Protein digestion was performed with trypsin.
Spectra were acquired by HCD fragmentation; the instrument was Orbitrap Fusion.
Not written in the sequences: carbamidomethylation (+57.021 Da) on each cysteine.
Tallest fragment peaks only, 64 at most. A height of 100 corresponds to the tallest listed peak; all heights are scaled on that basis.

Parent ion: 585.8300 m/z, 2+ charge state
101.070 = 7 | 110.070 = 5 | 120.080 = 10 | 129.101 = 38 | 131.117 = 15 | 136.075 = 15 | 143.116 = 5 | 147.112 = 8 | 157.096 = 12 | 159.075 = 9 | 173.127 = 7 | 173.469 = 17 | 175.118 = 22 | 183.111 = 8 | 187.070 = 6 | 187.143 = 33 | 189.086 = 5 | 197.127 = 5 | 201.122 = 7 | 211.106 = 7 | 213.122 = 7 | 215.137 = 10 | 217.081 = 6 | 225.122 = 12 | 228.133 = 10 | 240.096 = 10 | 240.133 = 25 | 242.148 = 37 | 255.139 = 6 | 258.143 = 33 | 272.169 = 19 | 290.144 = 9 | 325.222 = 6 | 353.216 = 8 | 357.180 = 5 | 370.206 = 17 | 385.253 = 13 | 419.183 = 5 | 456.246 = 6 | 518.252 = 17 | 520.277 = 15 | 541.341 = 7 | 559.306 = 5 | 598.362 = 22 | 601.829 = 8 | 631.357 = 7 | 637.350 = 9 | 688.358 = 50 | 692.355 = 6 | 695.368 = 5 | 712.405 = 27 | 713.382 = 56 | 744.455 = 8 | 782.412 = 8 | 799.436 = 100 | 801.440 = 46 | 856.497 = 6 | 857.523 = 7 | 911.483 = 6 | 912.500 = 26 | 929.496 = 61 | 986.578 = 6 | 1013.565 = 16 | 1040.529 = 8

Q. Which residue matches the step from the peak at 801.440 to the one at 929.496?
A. The residue matching the gap of 128.056 is glutamine (Q), residue mass 128.059.

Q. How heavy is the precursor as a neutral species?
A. Neutral mass = 2 × (m/z − 1.00728) = 1169.645 Da.

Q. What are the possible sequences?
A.
#1 IQQLGIVEDR (confidence 99%)

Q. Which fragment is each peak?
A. y(1) (175.118); y(2) (290.144); y(3) (419.183); y(4) (518.252); y(6) (688.358); y(7) (801.440); y(8) (929.496); b(2) (242.148); b(3) (370.206); y(8)-H2O (911.483); y(8)-H2O++ (456.246); y(9)-NH3 (1040.529); y(9)-H2O++ (520.277); b(2)-NH3 (225.122); imm Q (101.070)
Apparently also in the isolation window: GVTISNGGVLPR [z=2] - b(2) (157.096); b(3) (258.143); y(2) (272.169); y(3) (385.253); y(5) (541.341); y(6) (598.362); y(7) (712.405); y(8) (799.436); y(10) (1013.565)